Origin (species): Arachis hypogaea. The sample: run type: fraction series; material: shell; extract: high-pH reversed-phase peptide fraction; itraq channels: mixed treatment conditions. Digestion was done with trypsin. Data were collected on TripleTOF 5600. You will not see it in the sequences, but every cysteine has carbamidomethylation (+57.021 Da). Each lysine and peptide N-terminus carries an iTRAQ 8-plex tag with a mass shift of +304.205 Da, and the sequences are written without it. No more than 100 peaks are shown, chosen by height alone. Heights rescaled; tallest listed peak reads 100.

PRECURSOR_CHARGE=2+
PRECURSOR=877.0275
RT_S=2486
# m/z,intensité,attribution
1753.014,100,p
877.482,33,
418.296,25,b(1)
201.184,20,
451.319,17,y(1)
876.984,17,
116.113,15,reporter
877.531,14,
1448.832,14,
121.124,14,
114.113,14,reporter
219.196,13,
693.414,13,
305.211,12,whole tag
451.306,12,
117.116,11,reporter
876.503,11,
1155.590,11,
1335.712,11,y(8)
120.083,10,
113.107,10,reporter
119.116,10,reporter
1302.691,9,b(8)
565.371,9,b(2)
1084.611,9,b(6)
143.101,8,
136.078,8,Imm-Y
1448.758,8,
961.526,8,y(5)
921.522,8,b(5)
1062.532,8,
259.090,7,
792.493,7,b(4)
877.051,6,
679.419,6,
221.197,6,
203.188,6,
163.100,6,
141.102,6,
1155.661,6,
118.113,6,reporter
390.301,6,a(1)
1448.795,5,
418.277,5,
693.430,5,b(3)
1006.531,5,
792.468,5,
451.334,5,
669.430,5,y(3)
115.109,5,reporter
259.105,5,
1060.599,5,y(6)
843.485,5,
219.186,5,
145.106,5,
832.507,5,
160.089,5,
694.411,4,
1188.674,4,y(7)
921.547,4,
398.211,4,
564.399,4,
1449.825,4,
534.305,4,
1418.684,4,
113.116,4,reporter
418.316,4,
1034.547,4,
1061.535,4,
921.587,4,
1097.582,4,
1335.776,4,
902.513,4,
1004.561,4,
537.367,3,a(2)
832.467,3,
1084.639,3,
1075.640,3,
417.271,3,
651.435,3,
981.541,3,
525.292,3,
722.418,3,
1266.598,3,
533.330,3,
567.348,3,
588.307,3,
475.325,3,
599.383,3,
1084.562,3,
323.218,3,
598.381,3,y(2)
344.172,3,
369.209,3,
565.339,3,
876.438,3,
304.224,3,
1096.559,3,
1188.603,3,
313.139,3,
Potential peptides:
1. LFQVEYAFK (confidence 0.99)
Mods: only the fixed ones; Theoretical neutral mass: 1752.0072 Da; Error: +19.0 ppm; Protein match: Proteasome subunit alpha type (Ahy_A01g004655, A0A445ANY1); Position in protein: 22-30; Organism: Arachis hypogaea; Precursor neutral mass: 1752.040 Da; Residues the ladder does not order: none